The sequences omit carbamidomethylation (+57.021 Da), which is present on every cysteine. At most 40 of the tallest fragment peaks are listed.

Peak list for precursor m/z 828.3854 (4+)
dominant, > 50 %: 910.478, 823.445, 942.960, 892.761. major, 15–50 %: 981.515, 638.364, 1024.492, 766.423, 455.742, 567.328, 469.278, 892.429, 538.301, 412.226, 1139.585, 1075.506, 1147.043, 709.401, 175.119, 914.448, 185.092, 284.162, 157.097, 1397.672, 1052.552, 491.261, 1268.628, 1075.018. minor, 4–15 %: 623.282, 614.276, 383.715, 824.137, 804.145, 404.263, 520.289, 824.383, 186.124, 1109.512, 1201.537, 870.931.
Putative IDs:
1. SPVGKS[+79.9663]PPSTGSTYGSSQKEESAASGGAAYTKR	0.85
2. SPVGKSPPS[+79.9663]TGSTYGSSQKEESAASGGAAYTKR	0.10
Mods: phosphorylation on S6
Theoretical neutral mass: 3309.5151 Da
Mass error: -0.8 ppm
Residues the ladder does not order: S1-P2, G4-K5, P7-T10, G11-S12, S17-K19, T31-K32
Fragment annotation for the leading candidate: y1 (175.119) | y3 (404.263) | y4 (567.328) | y5 (638.364) | y6 (709.401) | y7 (766.423) | y7²⁺ (383.715) | y8 (823.445) | y8²⁺ (412.226) | y9 (910.478) | y9²⁺ (455.742) | y10 (981.515) | y10²⁺ (491.261) | y11 (1052.552) | y12 (1139.585) | y13 (1268.628) | y14 (1397.672) | y17²⁺ (870.931) | y18²⁺ (914.448) | y19²⁺ (942.960) | y20²⁺ (1024.492) | y21²⁺ (1075.018) | y23²⁺ (1147.043) | y27³⁺ (892.429) | b2 (185.092) | b3 (284.162) | b5 (469.278) | b6-H3PO4 (538.301) | b13-H2O²⁺ (623.282) | a2 (157.097) | prec-NH3⁴⁺ (824.137) | int(GK) (186.124) | prec-NH3⁴⁺ 13C (824.383) | y27³⁺ 13C (892.761) | y21²⁺ 13C (1075.506)

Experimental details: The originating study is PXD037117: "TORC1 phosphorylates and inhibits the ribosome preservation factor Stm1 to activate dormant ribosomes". The study's record names Saccharomyces cerevisiae and Homo sapiens. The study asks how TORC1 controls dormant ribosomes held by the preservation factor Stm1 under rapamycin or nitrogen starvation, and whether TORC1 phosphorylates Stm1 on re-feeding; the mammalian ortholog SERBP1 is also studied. Sample conditions: extract: phosphopeptides (Fe(III)-IMAC enrichment). Source instrument: Orbitrap Fusion Lumos.